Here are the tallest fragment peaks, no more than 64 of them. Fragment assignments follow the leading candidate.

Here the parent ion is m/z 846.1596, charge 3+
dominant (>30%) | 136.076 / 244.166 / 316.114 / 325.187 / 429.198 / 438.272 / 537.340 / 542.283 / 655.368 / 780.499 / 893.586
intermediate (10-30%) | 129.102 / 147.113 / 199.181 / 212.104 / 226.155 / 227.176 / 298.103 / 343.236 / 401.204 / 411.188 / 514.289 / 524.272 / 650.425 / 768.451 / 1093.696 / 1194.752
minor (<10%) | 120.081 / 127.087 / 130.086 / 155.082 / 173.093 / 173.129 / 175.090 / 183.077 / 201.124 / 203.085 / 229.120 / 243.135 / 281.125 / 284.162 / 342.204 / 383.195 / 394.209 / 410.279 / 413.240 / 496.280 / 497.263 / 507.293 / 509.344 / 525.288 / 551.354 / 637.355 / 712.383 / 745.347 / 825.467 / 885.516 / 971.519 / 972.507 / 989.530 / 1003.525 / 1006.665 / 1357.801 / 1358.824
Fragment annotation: internal GP-CO at 127.087 | y1-H2O at 129.102 | y1-NH3 at 130.086 | immonium Y at 136.076 | y1 at 147.113 | internal GP at 155.082 | a2 at 173.093 | internal SL-CO at 173.129 | b2-H2O at 183.077 | internal LI-CO at 199.181 | internal SL at 201.124 | internal PN at 212.104 | y2-H2O at 226.155 | internal LI at 227.176 | internal DL at 229.120 | y2 at 244.166 | b3-H2O at 298.103 | b3 at 316.114 | internal LPN at 325.187 | internal DLI at 342.204 | y3 at 343.236 | a4 at 401.204 | b4-H2O at 411.188 | internal ADLI at 413.240 | b4 at 429.198 | internal ILPN at 438.272 | a5 at 514.289 | b5-H2O at 524.272 | internal PNLLV at 537.340 | b5 at 542.283 | b6-H2O at 637.355 | b6 at 655.368 | b7 at 768.451 | y7 at 780.499 | b8 at 825.467 | y8 at 893.586 | y9 at 1006.665 | y10 at 1093.696 | y11 at 1194.752 | y12 at 1357.801
Suggested sequence: EADLIIIGPGSLYTSILPNLLVPK [very strong]
PTMs: none; Formula: C119H198N26O34; Error: +0.2 ppm; Share of listed intensity explained: 86%; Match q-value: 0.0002; Precursor neutral mass: 2535.457 Da

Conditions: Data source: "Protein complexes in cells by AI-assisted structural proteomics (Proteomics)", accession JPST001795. Taxon: Bacillus subtilis subsp. subtilis str. 168. The sample: strain: 168. The enzyme used for digestion was trypsin. The experiment used Q Exactive as its mass spectrometer.